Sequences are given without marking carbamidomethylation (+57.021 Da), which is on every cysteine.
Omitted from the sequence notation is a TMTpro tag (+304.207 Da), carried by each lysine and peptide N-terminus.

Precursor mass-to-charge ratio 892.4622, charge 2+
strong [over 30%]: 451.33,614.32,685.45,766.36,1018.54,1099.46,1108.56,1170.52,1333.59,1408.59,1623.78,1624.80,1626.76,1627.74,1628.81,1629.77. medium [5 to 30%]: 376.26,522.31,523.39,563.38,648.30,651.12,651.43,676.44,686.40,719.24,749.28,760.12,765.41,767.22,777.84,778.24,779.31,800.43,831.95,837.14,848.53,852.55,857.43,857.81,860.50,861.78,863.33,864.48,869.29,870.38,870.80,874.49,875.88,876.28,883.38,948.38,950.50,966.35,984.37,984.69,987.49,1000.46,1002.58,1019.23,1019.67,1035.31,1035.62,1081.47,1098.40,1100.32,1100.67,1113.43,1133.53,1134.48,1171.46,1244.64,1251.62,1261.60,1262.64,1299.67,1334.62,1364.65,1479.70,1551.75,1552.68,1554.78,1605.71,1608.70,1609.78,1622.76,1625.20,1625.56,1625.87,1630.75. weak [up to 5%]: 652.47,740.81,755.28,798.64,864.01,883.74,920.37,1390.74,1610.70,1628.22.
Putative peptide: AFQDMSDAYK, confident
Mods: only the fixed ones; Chemical formula: C67[13C]14H124N14[15N]4O24S; Mass error: -0.5 ppm; Explained intensity: 46%; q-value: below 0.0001; Protein match: Small secreted protein (KY5_4363, A0A291QCF2); Protein's organism: Streptomyces formicae; Stretches of unproven order: M5-S6
Marked peaks: 376.26 [b1], 451.33 [y1], 523.39 [b2], 614.32 [y2], 651.43 [b3], 652.47 [b3 M+1], 685.45 [y3], 686.40 [y3 M+1], 749.28 [b4-NH3], 766.36 [b4], 767.22 [b4 M+1], 800.43 [y4], 883.38 [precursor-H2O++], 966.35 [b6-H2O], 984.37 [b6], 1000.46 [y6-H2O], 1018.54 [y6], 1081.47 [b7-H2O], 1099.46 [b7], 1100.32 [b7 M+1], 1133.53 [y7], 1134.48 [y7 M+1], 1170.52 [b8], 1171.46 [b8 M+1], 1244.64 [y8-NH3], 1261.60 [y8], 1262.64 [y8 M+1], 1333.59 [b9], 1334.62 [b9 M+1], 1390.74 [y9-H2O], 1408.59 [y9]

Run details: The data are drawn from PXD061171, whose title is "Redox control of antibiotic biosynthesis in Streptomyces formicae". This one is from Streptomyces formicae. Digested with trypsin. MS instrument: Orbitrap Eclipse | fragmentation: CID. Fragment tolerance: 0.5 m/z.